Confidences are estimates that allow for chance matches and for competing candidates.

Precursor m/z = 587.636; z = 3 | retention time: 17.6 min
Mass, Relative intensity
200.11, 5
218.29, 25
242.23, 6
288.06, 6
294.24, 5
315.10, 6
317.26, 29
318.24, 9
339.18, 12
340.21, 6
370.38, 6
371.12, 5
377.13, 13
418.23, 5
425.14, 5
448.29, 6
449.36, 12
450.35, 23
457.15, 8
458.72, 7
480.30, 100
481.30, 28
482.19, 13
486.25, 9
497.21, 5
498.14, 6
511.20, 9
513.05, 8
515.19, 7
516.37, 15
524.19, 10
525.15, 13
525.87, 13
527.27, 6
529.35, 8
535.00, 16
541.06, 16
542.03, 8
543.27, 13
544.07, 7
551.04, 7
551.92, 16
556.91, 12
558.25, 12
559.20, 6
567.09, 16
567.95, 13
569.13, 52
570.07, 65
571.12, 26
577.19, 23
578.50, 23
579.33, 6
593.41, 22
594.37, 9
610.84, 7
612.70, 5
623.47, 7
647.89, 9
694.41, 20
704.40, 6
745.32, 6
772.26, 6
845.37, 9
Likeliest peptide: QPLQKPSHC(+47.98)TIYVAK
Assignment confidence: 90%
Next best: n/a
Mods: trioxidation on C9
Chemical formula: C77H125N21O24S
Monoisotopic mass: 1759.8927 Da
Intensity explained: 30%
Protein match: Leucine--tRNA ligase, cytoplasmic (LARS1, Q9P2J5)
Protein positions: 928-942
Neutral mass: 1759.886 Da
Residues the ladder does not order: Q1-L3, K5-H8, A14-K15
Fragment matches: 218.29 -> y2, 317.26 -> y3, 339.18 -> b3, 458.72 -> b8++, 480.30 -> y4, 481.30 -> y4 iso1, 593.41 -> y5, 594.37 -> y5 iso1, 647.89 -> y11++, 694.41 -> y6, 845.37 -> y7

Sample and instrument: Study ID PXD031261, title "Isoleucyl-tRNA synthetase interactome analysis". Sample species: Homo sapiens. Conditions of this sample: strain: HEK293T; material: cells; extract: anti-Flag affinity purification eluate, in-gel tryptic digest. Enzymatic digestion was performed using trypsin. The fragmentation method was CID, and the measurements were made on Orbitrap Fusion Lumos. Fragments were measured at unit resolution, so match them within 0.5 m/z.